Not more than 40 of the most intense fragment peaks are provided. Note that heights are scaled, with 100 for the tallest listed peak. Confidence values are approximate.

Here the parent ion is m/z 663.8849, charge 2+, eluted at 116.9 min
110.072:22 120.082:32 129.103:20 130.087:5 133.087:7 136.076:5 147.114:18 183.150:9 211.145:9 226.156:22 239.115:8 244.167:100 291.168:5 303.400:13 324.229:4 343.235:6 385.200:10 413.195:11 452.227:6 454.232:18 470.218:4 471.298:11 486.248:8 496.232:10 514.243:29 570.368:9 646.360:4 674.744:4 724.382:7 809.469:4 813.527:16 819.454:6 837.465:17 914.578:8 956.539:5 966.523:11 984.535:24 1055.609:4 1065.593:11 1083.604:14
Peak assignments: y1 +K at 147.114, y2 +P at 244.167, y3 +V at 343.235, y7 at 813.527, y8 +T at 914.578, b4 at 413.195, b5 +T at 514.243, b7 +PL at 724.382, b8 +L at 837.465, b9 +F at 984.535, b10 +V at 1083.604, y1-H2O at 129.103, y1-NH3 at 130.087, y2-H2O at 226.156, b5-H2O at 496.232, b8-H2O at 819.454, b9-H2O at 966.523, b10-H2O at 1065.593, a4 at 385.200, a5 at 486.248, a8 at 809.469, a9 at 956.539, a10 at 1055.609, internal-PL-CO at 183.150, internal-PL at 211.145, internal-HT at 239.115, internal-PLL at 324.229, internal-PLLF at 471.298, internal-PLLFV at 570.368, imm H at 110.072, imm F at 120.082
Assignment: AGFHTPLLFVPK
Probability correct: 99%
Modifications: none | Elemental formula: C66H99N15O14 | Error: +4.3 ppm | Matched intensity: 88% | Bonds covered: 7 of 11 | From protein: Dipeptidase B, isoform A (Dip-B, Q9VFQ9) | Species: Drosophila melanogaster

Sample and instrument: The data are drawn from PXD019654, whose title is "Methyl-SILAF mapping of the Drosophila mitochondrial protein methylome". The material is from Drosophila melanogaster. Peptides were generated by digestion with trypsin. The spectra were recorded with HCD fragmentation.